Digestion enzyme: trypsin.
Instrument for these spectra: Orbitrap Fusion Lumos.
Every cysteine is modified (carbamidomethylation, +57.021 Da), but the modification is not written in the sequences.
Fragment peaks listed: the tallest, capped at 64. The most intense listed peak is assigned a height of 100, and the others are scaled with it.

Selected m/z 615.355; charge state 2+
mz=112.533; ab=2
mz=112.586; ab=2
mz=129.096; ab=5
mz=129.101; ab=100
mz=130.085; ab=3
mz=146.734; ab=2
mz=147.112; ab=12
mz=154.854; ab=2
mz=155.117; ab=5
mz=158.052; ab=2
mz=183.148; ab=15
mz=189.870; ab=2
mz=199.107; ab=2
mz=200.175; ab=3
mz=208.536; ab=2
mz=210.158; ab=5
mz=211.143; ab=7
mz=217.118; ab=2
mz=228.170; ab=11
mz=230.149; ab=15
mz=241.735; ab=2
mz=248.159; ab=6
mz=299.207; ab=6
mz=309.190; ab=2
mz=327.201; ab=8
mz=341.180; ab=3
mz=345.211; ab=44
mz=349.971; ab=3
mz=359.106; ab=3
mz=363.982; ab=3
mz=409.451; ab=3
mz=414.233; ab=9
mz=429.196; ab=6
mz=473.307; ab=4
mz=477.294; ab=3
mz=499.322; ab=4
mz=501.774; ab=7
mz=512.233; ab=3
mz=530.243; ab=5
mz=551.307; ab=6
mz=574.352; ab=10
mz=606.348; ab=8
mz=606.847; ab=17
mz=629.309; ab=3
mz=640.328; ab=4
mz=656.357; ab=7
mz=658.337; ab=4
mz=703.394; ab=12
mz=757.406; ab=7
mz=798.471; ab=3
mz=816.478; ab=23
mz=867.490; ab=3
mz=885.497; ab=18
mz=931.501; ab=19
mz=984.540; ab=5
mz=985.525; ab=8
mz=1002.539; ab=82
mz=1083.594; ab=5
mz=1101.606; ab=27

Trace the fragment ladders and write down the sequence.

The precursor is at m/z 615.355, its charge is 2+, and its neutral mass is 1228.695 Da.

The y ions, taken from the C-terminus, build up from water plus a proton (19.018):
y1 147.112: +128.094 = K
y2 248.159: +101.047 = T
y3 345.211: +97.052 = P
y4 473.307: +128.096 = K
y5 574.352: +101.045 = T
y6 703.394: +129.042 = E
y7 816.478: +113.084 = L/I
y8 931.501: +115.023 = D
y9 1002.539: +71.038 = A
y10 1101.606: +99.067 = V
Remaining mass between the last y ion and MH+: 128.10 = K

With a proton (1.007) as the starting point, the b ladder from the N-terminus reads:
b2 228.170: +227.163 = a gap that may be K + V (this step gives no order)
b3 299.207: +71.037 = A
b4 414.233: +115.026 = D
b6 656.357: +242.124 = a gap that may be E + L/I, or K + N (this step gives no order)
b7 757.406: +101.049 = T
b8 885.497: +128.091 = K
b10 1083.594: +198.097 = a gap that may be P + T (this step gives no order)
Final b -> MH+ less water: 128.10 = K

So the match is KVADLETKPTK, and its mass works out to 1228.703 Da. Telling L from I takes more than these masses.

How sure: near certain, 99%
Explained peaks:
y1-H2O 129.101
y9 1002.539
y3 345.211
y10 1101.606
y7 816.478
y8 931.501
b8 885.497
precursor-NH3++ 606.847
y2-H2O 230.149
y6 703.394
y1 147.112
b2 228.170
y5 574.352
b4 414.233
precursor-H2O++ 606.348
y3-H2O 327.201
b6 656.357
b7 757.406
b2-NH3 211.143
y9++ 501.774
y10++ 551.307
y2 248.159
b3 299.207
ADLE internal 429.196
b10 1083.594
b2-H2O 210.158
y4 473.307
y7-H2O 798.471
a2 200.175
y1-NH3 130.085
b8-H2O 867.490
PT internal 199.107